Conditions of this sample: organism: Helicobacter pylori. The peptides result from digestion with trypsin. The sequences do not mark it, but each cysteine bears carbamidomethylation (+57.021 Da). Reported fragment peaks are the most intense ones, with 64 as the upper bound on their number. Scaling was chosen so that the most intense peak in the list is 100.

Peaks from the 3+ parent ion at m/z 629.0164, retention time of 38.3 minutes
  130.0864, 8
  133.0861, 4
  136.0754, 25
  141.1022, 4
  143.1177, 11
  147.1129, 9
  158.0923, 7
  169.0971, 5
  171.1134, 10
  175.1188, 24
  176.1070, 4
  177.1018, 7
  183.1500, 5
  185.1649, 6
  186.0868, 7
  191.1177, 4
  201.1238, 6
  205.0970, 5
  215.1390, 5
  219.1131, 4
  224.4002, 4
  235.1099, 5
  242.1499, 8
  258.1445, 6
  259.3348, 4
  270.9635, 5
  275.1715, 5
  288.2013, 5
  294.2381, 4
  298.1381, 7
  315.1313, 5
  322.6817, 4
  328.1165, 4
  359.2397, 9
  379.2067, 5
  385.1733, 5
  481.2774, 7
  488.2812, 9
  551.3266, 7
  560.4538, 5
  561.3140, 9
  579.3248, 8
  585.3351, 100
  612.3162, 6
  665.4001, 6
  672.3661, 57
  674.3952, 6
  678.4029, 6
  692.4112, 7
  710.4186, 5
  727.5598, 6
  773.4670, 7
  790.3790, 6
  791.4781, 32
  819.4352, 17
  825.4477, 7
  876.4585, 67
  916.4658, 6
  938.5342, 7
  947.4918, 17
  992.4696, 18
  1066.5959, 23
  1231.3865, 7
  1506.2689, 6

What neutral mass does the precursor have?
Subtract 1.00728 from the m/z and multiply the result by 3: 1884.027 Da.

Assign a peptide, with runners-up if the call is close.
IGAIHSIVFAGFSPEALR
Posterior probability: 99%
Lower-ranked matches: none in contention

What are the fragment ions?
585.3351 y(5)
876.4585 y(8)
672.3661 y(6)
791.4781 b(8)
175.1188 y(1)
1066.5959 b(11)
819.4352 y(7)
947.4918 y(9)
143.1177 a(2)
171.1134 b(2)
561.3140 b(6)-H2O
488.2812 y(4)
359.2397 y(3)
579.3248 b(6)
242.1499 b(3)
692.4112 b(7)
158.0923 y(1)-NH3
551.3266 a(6)
298.1381 int PEA
177.1018 int GF-CO
773.4670 b(8)-H2O
938.5342 b(9)
674.3952 b(7)-H2O
201.1238 int SI
205.0970 int GF
235.1099 int FS
288.2013 y(2)
385.1733 int SPEA
379.2067 int GAIH
219.1131 int FA
191.1177 int FA-CO

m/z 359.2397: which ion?
Peak m/z 359.2397 -> y(3): the last 3 residues (ALR), charge 1+.